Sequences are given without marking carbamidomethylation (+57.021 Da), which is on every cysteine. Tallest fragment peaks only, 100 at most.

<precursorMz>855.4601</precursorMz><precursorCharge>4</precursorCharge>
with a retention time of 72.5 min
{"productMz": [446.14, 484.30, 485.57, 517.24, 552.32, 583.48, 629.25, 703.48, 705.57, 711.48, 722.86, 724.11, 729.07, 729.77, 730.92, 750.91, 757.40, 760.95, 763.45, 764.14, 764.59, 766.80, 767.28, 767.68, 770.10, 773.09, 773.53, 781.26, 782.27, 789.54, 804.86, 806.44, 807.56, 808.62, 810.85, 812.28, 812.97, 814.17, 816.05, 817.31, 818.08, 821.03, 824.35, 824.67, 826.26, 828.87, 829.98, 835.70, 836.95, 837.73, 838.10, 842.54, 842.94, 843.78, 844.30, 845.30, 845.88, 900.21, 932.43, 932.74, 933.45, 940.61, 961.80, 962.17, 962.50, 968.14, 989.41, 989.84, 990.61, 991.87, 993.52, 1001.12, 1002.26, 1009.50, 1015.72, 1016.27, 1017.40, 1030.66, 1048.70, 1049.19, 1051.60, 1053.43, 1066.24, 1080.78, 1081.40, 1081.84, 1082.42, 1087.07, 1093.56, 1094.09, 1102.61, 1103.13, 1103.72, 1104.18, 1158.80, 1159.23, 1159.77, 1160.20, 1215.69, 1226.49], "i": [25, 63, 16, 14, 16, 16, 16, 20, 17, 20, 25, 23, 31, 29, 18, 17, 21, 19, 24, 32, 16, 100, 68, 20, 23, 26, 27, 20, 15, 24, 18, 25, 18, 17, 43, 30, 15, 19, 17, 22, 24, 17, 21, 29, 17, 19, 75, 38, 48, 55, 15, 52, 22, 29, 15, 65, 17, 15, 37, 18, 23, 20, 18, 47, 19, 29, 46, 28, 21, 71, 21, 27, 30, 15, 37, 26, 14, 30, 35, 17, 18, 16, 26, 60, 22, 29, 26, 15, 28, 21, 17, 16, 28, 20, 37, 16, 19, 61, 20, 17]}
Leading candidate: FAAGTEAIANKLAELSEKGVTTIIGGGDSVAAVEK as its M+1 isotope (85%)
Modifications: none; Formula: C149H249N39O52; Explained intensity: 13%; Bond coverage: 11 of 34; Precursor neutral mass: 3417.811 Da (M+1 peak); Residues whose order the peaks leave open: F1-A13, L15-V20, G26-D28, S29-V30, A32-K35
Marked peaks: y_4 = 446.14; y_5 = 517.24; y_7 = 703.48; y_10 = 932.43; y_11 = 989.41; b_20^2 = 1001.12; y_21^2 = 1016.27; b_21^2 = 1051.60; y_22^2 = 1080.78; y_12 = 1102.61; b_23^2 = 1158.80; y_13 = 1215.69

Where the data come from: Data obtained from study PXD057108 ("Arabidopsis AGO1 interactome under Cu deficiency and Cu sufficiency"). Source organism: Arabidopsis thaliana. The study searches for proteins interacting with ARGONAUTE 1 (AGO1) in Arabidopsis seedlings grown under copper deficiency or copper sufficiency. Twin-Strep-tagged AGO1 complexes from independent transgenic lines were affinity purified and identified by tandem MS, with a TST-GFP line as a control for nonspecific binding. Sample details: strain: Col-0; material: seedlings; time: 12 days growth; extract: Strep-Tactin affinity purification of TST-AGO1 complexes. Digest: trypsin. Instrument: Orbitrap Fusion; fragmentation: CID. MS2 resolution: low (0.5 m/z tolerance).